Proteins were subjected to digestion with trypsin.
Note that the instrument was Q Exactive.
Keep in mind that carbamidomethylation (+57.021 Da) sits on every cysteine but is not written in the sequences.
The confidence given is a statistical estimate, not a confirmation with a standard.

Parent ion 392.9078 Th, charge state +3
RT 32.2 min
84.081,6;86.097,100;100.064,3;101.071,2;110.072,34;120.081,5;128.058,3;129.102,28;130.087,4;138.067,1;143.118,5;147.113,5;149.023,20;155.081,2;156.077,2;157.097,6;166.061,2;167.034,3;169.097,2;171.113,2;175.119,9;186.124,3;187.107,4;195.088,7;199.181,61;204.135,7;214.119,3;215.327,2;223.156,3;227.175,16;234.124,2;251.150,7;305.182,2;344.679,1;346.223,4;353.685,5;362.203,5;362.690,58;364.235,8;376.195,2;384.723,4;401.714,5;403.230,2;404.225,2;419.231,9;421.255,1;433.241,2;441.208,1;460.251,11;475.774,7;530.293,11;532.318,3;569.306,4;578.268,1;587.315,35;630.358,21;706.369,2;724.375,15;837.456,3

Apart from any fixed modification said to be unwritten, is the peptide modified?
No modification to report.

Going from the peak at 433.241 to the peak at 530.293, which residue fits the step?
The separation is 97.052, consistent with proline (P) at residue mass 97.053.

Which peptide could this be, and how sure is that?
* LILLHGPAGTGK - high, 99%

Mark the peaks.
147.113 [y1] | 204.135 [y2] | 305.182 [y3] | 362.203 [y4] | 433.241 [y5] | 530.293 [y6] | 587.315 [y7] | 724.375 [y8] | 362.690 [y8++] | 837.456 [y9] | 419.231 [y9++] | 475.774 [y10++] | 532.318 [y11++] | 227.175 [b2] | 129.102 [y1-H2O] | 130.087 [y1-NH3] | 186.124 [y2-H2O] | 187.107 [y2-NH3] | 569.306 [y7-H2O] | 706.369 [y8-H2O] | 353.685 [y8-H2O++] | 199.181 [a2] | 155.081 [internal GP] | 169.097 [internal PA] | 195.088 [internal HG] | 223.156 [internal LH-CO] | 251.150 [internal LH] | 364.235 [internal LLH] | 421.255 [internal LLHG] | 84.081 [K-NH3 immonium] | 86.097 [L/I immonium] | 110.072 [H immonium]